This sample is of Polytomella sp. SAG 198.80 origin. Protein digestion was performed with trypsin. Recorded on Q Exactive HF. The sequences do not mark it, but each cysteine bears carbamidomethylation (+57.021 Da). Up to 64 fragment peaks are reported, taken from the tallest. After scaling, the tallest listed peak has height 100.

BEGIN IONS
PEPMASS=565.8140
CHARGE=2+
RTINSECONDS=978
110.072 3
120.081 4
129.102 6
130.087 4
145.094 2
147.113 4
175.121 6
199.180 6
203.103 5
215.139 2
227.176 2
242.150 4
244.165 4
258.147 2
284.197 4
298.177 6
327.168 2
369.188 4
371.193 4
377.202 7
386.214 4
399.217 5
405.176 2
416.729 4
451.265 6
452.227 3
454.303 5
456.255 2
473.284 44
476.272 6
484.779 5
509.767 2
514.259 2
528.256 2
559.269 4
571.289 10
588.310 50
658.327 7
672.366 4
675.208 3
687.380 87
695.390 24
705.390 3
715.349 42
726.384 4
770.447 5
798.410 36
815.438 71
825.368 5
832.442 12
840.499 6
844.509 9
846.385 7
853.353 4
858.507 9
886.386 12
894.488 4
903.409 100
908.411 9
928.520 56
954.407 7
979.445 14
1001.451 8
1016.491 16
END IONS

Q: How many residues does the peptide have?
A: Residue count: 10.

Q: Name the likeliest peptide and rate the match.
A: TTLQVDGQLR
Probability correct: 99%

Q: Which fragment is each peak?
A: {"687.380": "y6", "815.438": "y7", "928.520": "y8", "588.310": "y5", "473.284": "y4", "798.410": "y7-17", "571.289": "y5-17", "175.121": "y1", "298.177": "b3-18", "399.217": "y7-18(2+)", "203.103": "b2", "242.150": "LQ internal", "456.255": "y4-17", "215.139": "TL internal"}

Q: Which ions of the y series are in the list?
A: y1, y4, y5, y6, y7 and y8.

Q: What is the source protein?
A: Glutamine amidotransferase type-2 domain-containing protein (PPAR00522_LOCUS19650, A0A7S0VRE8, Polytomella parva), residues 1202 to 1211 (shared; other genes: 2).